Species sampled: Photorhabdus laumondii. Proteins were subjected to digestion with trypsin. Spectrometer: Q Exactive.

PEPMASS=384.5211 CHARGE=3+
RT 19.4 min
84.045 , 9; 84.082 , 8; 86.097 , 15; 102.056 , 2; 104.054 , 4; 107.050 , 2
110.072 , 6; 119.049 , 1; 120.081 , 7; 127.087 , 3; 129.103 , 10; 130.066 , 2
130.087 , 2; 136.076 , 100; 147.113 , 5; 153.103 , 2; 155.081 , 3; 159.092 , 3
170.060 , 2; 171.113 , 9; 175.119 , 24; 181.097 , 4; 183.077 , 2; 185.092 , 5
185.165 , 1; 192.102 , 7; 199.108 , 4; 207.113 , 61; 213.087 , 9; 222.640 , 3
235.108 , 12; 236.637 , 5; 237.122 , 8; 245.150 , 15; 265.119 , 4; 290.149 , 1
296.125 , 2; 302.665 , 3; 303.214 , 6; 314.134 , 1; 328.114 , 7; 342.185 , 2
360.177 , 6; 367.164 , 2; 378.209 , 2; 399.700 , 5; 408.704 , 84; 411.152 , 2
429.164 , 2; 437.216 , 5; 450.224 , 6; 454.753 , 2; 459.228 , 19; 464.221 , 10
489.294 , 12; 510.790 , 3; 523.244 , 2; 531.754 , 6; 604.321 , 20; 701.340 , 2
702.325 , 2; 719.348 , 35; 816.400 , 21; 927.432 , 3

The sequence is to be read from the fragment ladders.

With m/z 384.5211 and charge 3+, the precursor has a neutral mass of 1150.541 Da.

y ions read from the C-terminal end; the starting point is water plus a proton (19.018):
y1 175.119: +156.101 = R
y2 303.214: +128.095 = K
y3 489.294: +186.080 = W
y4 604.321: +115.027 = D
y5 719.348: +115.027 = D
y6 816.400: +97.052 = P
Whole peptide (MH+) minus the last y ion: 335.15 = a gap (residues unknown)

These singly charged ions give only part of the sequence: (335.15 Da)PDDWKR.

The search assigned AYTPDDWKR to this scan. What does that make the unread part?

The gap of 335.15 is AYT, calculated 335.148.
Whole peptide: calculated 1150.541 Da, measured 1150.541.

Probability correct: 99%
Assignments:
mz,ion
84.082,imm K-17
136.076,imm Y
159.092,imm W
171.113,internal TP-28
175.119,y1
181.097,internal TP-18
185.092,internal PD-28
199.108,internal TP
207.113,a2
213.087,internal PD
235.108,b2
236.637,y3-17^2
237.122,internal YT-28
245.150,y3^2
265.119,internal YT
296.125,internal TPD-18
302.665,y4^2
303.214,y2
314.134,internal TPD
328.114,internal PDD
360.177,y5^2
399.700,y6-18^2
408.704,y6^2
429.164,internal TPDD
450.224,y7-18^2
459.228,y7^2
489.294,y3
531.754,y8-18^2
604.321,y4
701.340,y5-18
702.325,y5-17
719.348,y5
816.400,y6